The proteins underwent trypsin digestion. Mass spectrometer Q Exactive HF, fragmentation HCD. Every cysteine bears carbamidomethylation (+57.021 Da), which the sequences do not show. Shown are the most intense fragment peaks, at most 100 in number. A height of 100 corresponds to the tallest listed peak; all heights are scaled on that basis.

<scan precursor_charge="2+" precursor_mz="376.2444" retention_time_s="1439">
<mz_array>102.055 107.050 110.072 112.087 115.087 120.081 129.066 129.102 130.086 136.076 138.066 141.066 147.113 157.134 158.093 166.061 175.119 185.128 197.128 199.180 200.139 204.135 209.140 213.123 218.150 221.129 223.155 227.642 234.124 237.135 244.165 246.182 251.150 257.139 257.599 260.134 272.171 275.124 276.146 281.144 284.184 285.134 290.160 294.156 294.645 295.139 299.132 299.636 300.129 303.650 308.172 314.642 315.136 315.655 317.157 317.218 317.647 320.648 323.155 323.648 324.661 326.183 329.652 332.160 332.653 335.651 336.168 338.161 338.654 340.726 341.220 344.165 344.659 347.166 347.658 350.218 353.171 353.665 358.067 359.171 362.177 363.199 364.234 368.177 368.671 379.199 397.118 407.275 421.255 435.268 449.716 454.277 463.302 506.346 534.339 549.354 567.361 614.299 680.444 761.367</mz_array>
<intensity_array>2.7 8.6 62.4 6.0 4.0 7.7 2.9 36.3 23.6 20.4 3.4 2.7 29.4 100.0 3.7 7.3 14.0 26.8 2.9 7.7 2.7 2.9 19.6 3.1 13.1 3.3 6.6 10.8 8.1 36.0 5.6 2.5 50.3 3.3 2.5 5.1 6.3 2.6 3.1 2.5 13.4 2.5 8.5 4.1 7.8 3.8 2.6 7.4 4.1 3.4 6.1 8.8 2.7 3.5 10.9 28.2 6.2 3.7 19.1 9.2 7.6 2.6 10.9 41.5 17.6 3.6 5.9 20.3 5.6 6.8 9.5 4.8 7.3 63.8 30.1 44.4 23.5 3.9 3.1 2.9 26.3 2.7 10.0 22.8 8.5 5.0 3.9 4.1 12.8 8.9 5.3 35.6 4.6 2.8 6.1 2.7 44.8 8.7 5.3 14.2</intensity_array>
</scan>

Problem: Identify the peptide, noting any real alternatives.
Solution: ALLHVAK, very strong, 99%

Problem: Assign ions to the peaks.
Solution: 110.072 = imm. H; 129.102 = y1-H2O; 130.086 = y1-NH3; 147.113 = y1; 157.134 = a2; 185.128 = b2; 200.139 = y2-H2O; 218.150 = y2; 227.642 = y4^2+; 284.184 = y5^2+; 308.172 = int. HVA; 317.218 = y3; 340.726 = y6^2+; 350.218 = int. LHV; 364.234 = int. LLH; 407.275 = a4; 421.255 = int. LHVA; 435.268 = b4; 454.277 = y4; 463.302 = int. LLHV; 506.346 = a5; 534.339 = b5; 567.361 = y5; 680.444 = y6

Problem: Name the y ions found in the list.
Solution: y1, y2, y3, y4, y5 and y6.

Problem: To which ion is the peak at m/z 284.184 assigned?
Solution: The m/z 284.184 peak is y5^2+, meaning the last 5 residues (LHVAK), charge 2+.

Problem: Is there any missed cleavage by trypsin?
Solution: None.